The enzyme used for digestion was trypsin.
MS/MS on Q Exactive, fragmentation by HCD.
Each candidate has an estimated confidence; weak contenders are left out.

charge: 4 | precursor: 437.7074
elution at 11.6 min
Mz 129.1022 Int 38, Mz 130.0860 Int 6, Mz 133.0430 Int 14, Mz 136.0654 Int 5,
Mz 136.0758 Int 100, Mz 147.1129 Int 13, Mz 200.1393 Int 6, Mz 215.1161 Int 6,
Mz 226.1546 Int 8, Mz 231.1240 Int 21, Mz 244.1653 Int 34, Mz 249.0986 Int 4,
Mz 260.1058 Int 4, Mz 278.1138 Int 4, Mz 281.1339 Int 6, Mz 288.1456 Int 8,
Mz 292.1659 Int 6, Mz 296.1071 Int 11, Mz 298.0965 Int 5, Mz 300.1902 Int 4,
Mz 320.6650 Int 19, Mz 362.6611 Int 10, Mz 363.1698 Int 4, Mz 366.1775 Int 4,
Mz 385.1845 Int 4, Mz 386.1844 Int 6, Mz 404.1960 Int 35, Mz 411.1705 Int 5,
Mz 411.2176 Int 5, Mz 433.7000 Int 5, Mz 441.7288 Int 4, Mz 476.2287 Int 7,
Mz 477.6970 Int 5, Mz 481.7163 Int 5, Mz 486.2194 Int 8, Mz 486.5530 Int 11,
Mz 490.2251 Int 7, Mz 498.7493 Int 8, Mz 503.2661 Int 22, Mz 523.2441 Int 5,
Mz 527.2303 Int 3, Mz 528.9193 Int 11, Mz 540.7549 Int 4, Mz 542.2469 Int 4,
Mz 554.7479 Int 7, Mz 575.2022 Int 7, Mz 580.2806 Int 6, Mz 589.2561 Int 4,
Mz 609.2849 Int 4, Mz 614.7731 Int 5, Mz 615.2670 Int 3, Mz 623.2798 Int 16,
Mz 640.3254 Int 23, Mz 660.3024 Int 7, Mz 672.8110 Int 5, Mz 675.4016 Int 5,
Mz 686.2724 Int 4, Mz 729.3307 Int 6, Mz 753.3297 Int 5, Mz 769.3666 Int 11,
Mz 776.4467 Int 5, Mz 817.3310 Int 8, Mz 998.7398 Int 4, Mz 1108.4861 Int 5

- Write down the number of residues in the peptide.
  Number of residues: 13.

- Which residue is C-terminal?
  Lysine, symbol K.

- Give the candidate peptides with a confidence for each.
  YKHC[+57.0215]YNLEHVC[+57.0215]PK
Est. probability: 99%

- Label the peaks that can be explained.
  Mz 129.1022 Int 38 y1-H2O, Mz 130.0860 Int 6 y1-NH3, Mz 133.0430 Int 14 imm(C(cam)), Mz 136.0654 Int 5 unknown,
Mz 136.0758 Int 100 imm(Y), Mz 147.1129 Int 13 y1, Mz 200.1393 Int 6 unknown, Mz 215.1161 Int 6 b3^2,
Mz 226.1546 Int 8 y2-H2O, Mz 231.1240 Int 21 unknown, Mz 244.1653 Int 34 y2, Mz 249.0986 Int 4 unknown,
Mz 260.1058 Int 4 internal VC[+57.0215], Mz 278.1138 Int 4 internal YN, Mz 281.1339 Int 6 unknown, Mz 288.1456 Int 8 unknown,
Mz 292.1659 Int 6 b2, Mz 296.1071 Int 11 unknown, Mz 298.0965 Int 5 internal HC[+57.0215], Mz 300.1902 Int 4 unknown,
Mz 320.6650 Int 19 y5^2, Mz 362.6611 Int 10 unknown, Mz 363.1698 Int 4 unknown, Mz 366.1775 Int 4 internal EHV,
Mz 385.1845 Int 4 y6^2, Mz 386.1844 Int 6 y3-H2O, Mz 404.1960 Int 35 y3, Mz 411.1705 Int 5 unknown,
Mz 411.2176 Int 5 b3-H2O, Mz 433.7000 Int 5 unknown, Mz 441.7288 Int 4 y7^2, Mz 476.2287 Int 7 unknown,
Mz 477.6970 Int 5 unknown, Mz 481.7163 Int 5 b7-NH3^2, Mz 486.2194 Int 8 y11^3, Mz 486.5530 Int 11 y11^3 iso1,
Mz 490.2251 Int 7 b7^2, Mz 498.7493 Int 8 y8^2, Mz 503.2661 Int 22 y4, Mz 523.2441 Int 5 unknown,
Mz 527.2303 Int 3 unknown, Mz 528.9193 Int 11 y12^3, Mz 540.7549 Int 4 unknown, Mz 542.2469 Int 4 unknown,
Mz 554.7479 Int 7 b8^2, Mz 575.2022 Int 7 internal HC[+57.0215]YN, Mz 580.2806 Int 6 y9^2, Mz 589.2561 Int 4 b4,
Mz 609.2849 Int 4 unknown, Mz 614.7731 Int 5 unknown, Mz 615.2670 Int 3 unknown, Mz 623.2798 Int 16 b9^2,
Mz 640.3254 Int 23 y5, Mz 660.3024 Int 7 y10^2, Mz 672.8110 Int 5 b10^2, Mz 675.4016 Int 5 unknown,
Mz 686.2724 Int 4 unknown, Mz 729.3307 Int 6 unknown, Mz 753.3297 Int 5 unknown, Mz 769.3666 Int 11 y6,
Mz 776.4467 Int 5 unknown, Mz 817.3310 Int 8 unknown, Mz 998.7398 Int 4 unknown, Mz 1108.4861 Int 5 b8

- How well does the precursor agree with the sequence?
  The calculated m/z is 437.7065, so the error is +2.0 ppm.

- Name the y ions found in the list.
  y1, y2, y3, y4, y5, y6, y7, y8, y9, y10, y11 and y12.

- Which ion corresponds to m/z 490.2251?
  m/z 490.2251 is labelled b7^2, which refers to the first 7 residues (YKHCYNL), charge 2+.

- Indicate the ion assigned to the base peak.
  It is imm(Y) at m/z 136.0758: the immonium ion of tyrosine.